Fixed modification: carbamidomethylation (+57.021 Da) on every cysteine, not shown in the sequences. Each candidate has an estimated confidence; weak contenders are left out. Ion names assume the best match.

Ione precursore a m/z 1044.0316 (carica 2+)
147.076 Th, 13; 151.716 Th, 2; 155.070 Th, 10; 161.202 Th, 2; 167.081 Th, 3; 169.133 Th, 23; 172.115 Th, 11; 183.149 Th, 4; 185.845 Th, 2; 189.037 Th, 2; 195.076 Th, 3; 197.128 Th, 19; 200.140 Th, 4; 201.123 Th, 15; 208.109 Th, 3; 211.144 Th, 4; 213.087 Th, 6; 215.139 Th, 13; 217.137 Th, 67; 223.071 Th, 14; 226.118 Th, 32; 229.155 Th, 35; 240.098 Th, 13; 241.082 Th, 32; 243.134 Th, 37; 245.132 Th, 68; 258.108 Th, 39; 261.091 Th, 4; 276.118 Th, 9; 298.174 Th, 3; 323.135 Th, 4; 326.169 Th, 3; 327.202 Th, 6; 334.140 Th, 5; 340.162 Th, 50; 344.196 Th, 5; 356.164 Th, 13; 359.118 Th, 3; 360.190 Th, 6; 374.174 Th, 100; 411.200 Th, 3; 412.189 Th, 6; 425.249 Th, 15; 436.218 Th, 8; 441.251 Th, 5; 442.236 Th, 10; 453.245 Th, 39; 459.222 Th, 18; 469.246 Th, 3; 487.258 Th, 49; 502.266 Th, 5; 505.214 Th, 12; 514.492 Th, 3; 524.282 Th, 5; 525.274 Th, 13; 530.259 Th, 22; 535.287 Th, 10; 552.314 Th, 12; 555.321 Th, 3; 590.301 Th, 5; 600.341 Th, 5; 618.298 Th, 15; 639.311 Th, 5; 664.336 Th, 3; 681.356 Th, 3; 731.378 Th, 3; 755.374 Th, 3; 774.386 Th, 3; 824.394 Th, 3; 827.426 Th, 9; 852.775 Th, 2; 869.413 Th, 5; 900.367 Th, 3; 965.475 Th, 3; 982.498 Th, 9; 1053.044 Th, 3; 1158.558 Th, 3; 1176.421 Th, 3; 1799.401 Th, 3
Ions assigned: 147.076 = y1; 217.137 = a2; 245.132 = b2; 258.108 = y2-H2O; 276.118 = y2; 327.202 = int NLV; 334.140 = int FDA; 340.162 = int PQN; 344.196 = int PVF; 356.164 = b3-H2O; 374.174 = b3; 411.200 = int APQN; 441.251 = int MLPV; 453.245 = int PQNL; 459.222 = int PVFD; 469.246 = b4-H2O; 487.258 = b4; 530.259 = int PVFDA; 552.314 = int PQNLV; 590.301 = a5; 618.298 = b5; 681.356 = int PQNLVE; 731.378 = b6; 827.426 = y7
Assignment: MIEIMLPVFDAPQNLVEQ [likely]

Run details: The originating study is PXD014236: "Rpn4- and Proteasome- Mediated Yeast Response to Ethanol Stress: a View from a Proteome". Taxon: Saccharomyces cerevisiae. Recorded for this sample: medium: YPD. Digestion: trypsin. MS used: Q Exactive HF.